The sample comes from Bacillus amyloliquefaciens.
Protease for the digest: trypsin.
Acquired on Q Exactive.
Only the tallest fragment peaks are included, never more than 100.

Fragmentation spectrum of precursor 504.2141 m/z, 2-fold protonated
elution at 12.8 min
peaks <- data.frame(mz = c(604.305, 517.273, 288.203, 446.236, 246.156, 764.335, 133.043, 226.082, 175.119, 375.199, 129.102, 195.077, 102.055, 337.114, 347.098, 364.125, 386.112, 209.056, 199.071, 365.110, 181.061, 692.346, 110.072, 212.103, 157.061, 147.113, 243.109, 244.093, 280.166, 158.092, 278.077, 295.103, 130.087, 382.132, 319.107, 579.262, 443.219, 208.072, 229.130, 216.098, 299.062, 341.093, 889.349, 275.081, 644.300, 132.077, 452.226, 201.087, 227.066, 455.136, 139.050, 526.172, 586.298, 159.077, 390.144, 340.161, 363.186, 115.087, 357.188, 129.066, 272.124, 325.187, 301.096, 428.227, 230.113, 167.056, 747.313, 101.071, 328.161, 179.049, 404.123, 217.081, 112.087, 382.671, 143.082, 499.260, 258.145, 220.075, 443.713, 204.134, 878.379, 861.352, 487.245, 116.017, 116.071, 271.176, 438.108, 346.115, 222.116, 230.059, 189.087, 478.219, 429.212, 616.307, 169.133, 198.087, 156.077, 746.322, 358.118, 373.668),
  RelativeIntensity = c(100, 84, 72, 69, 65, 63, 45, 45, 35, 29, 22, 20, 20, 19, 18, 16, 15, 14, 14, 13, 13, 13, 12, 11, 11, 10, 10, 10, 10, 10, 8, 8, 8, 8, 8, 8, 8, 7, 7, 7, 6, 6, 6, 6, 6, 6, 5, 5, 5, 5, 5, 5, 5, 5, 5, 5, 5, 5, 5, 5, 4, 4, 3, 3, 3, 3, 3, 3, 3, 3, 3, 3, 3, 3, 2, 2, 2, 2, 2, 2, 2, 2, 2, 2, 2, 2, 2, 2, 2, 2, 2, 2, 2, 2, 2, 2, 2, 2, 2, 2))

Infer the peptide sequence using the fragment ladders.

The precursor is at m/z 504.2141, its charge is 2+, and its neutral mass is 1006.414 Da.

Starting from water plus a proton (19.018), the y series reads from the C-terminus:
y1 175.119: +156.101 = R
y2 246.156: +71.037 = A
y3 375.199: +129.043 = E
y4 446.236: +71.037 = A
y5 517.273: +71.037 = A
y6 604.305: +87.032 = S
y7 764.335: +160.030 = C(+57.02)
y8 878.379: +114.044 = N
What remains between the final y ion and the whole peptide (MH+)? 129.04 = E

b ions, from the N-terminus, starting at a proton (1.007):
b2 244.093: +243.086 = possibly D + Q, or E + N, or G + W (order not shown)
b3 404.123: +160.030 = C(+57.02)

Matched peptide: ENC[Carbamidomethyl]SAAEAR. Calculated mass: 1006.414 Da.

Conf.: near certain, 99%
Annotated peaks: a_1 (102.055), immonium R-NH3 (112.087), int AA-CO (115.087), immonium C(cam) (133.043), int AA (143.082), y_1-NH3 (158.092), int SA (159.077), y_1 (175.119), int AE (201.087), int SAA-H2O (212.103), a_2 (216.098), b_2-H2O (226.082), b_2-NH3 (227.066), y_2-NH3 (229.130), int SAA (230.113), b_2 (244.093), y_2 (246.156), int AAE (272.124), int NC[Carbamidomethyl] (275.081), int C[Carbamidomethyl]SA-H2O (301.096), int C[Carbamidomethyl]SA (319.107), y_3-H2O (357.188), y_7-H2O^2 (373.668), y_3 (375.199), y_7^2 (382.671), b_3-H2O (386.112), int C[Carbamidomethyl]SAA (390.144), b_3 (404.123), y_4-H2O (428.227), y_4-NH3 (429.212), y_4 (446.236), y_5-H2O (499.260), y_5 (517.273), y_6-H2O (586.298), y_6 (604.305), y_7-H2O (746.322), y_7-NH3 (747.313), y_7 (764.335), y_8-NH3 (861.352), y_8 (878.379)